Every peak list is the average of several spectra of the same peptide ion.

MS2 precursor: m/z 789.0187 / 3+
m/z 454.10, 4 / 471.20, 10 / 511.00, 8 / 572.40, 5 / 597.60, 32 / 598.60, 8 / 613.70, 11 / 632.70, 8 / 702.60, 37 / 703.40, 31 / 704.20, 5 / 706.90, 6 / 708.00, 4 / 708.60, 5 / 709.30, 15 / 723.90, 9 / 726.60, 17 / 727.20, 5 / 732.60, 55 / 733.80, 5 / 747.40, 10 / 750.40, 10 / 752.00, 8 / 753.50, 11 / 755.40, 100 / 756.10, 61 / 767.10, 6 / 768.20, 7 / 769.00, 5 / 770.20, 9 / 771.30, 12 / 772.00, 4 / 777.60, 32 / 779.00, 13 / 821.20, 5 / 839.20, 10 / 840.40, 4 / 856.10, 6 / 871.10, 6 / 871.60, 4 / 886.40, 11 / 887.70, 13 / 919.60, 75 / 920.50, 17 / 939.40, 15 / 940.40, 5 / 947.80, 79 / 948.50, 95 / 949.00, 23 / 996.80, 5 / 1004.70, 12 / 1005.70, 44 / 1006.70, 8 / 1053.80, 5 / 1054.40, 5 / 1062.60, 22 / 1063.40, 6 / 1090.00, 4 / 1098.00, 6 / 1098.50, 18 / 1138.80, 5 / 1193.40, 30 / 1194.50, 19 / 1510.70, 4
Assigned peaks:
454.10  b5-NH3+
471.20  b5+
572.40  y5+
613.70  y16+++
706.90  y12++
709.30  y6+
732.60  y20+++
755.40  y13++
768.20  b8-NH3+
772.00  b15++
839.20  b9-NH3+
871.10  y15++
919.60  y16++
939.40  y17-NH3++ or y17-H2O++
947.80  y17++
1005.70  y18++
1062.60  y19++
1098.00  y20++
Sequence: VAANDGPC[Carbamidomethyl]APPEYAENHGPGWR
ID confidence: fairly confident
Alternatives: none
Mods: carbamidomethylation on C8
Formula: C102H145N31O33S
Backbone bonds with an ion: 11 of 21
Organism: Schizosaccharomyces pombe
Order not fixed by the main ion series: V1-A2, C8-A9, P11-E15, G18-R22

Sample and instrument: The sample comes from Schizosaccharomyces pombe. Dissociation method: CID. Fragment tolerance: 0.5 m/z.